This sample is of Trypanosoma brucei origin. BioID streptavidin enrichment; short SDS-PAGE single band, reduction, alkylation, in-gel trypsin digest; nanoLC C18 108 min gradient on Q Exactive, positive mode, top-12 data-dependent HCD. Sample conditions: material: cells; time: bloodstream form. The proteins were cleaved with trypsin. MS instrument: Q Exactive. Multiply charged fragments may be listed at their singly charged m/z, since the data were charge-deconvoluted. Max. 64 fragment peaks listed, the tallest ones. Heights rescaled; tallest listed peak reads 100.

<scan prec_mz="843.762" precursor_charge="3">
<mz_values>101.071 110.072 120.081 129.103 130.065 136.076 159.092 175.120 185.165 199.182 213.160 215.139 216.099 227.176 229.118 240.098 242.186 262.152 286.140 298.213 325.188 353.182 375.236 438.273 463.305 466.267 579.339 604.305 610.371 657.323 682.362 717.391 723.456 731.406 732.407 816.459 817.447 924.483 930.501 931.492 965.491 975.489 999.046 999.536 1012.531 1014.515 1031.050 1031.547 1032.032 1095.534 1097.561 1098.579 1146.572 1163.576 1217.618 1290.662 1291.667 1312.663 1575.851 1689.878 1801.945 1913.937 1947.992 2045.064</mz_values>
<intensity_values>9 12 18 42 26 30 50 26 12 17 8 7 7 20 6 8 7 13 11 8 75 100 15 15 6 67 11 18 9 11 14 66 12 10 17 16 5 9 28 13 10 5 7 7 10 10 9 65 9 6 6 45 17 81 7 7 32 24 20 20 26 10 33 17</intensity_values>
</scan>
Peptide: VILHFLSSDNADWTNVLNDLSR (confidence 99%)
Modified residues: none
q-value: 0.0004
From protein: Nuclear pore complex protein (Tb11.02.0460, Q386L6)
Order taken from the database: V1-I2, L3-H4, S7-D12, N18-D19
Fragment annotation:
175.12,y1+
262.15,y2+
375.24,y3+
604.31,y5+
717.39,y6+
816.46,y7+
930.50,y8+
1031.55,y9+
1217.62,y10+
213.16,b2+
463.31,b4+
610.37,b5+
723.46,b6+
1312.66,b12+
1014.52,y9-NH3+
185.17,a2+
110.07,immonium H
120.08,immonium F
159.09,immonium W